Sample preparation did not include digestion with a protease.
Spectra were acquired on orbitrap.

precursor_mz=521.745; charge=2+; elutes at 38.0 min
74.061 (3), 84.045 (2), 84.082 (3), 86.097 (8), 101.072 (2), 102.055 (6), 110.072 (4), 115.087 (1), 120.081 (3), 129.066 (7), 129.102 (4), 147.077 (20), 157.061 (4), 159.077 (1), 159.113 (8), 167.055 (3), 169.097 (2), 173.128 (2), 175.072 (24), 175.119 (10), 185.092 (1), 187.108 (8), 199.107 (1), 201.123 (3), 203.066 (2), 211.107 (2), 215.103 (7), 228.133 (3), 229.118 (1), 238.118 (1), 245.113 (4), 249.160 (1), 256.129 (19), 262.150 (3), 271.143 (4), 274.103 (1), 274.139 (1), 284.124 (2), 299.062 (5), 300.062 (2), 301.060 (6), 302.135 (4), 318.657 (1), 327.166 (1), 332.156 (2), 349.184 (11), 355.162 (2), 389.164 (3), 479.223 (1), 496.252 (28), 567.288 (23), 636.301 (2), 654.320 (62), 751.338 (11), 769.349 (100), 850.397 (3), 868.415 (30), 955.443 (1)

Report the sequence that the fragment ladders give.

In neutral form, the 2+ precursor at m/z 521.745 has a mass of 1041.475 Da.

Here is the y series, read from the C-terminus and starting from water plus a proton (19.018):
y1 175.119: +156.101 = R
y2 262.150: +87.031 = S
y3 349.184: +87.034 = S
y4 496.252: +147.068 = F
y5 567.288: +71.036 = A
y6 654.320: +87.032 = S
y7 769.349: +115.029 = D
y8 868.415: +99.066 = V
y9 955.443: +87.028 = S
Intact peptide (MH+) less the final y ion: 87.04 = S

b ions read from the N-terminal end; the starting point is a proton (1.007):
b2 175.072: +174.065 = possibly A + C, or S + S (order not shown)
b3 274.139: +99.067 = V
b4 389.164: +115.025 = D

The peptide assignment is SSVDSAFSSR, for which the calculated mass is 1041.473 Da.

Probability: 99%
Peak annotations:
175.119	y(1)+
262.150	y(2)+
349.184	y(3)+
496.252	y(4)+
567.288	y(5)+
654.320	y(6)+
769.349	y(7)+
868.415	y(8)+
955.443	y(9)+
175.072	b(2)+
274.139	b(3)+
389.164	b(4)+
332.156	y(3)-NH3+
479.223	y(4)-NH3+
318.657	y(6)-H2O++
751.338	y(7)-H2O+
850.397	y(8)-H2O+
157.061	b(2)-H2O+
256.129	b(3)-H2O+
147.077	a(2)+
159.077	internal SA
159.113	internal SV-CO
169.097	internal SV-H2O
187.108	internal SV
203.066	internal DS
215.103	internal VD
274.103	internal DSA
284.124	internal SVD-H2O
302.135	internal SVD
120.081	F immonium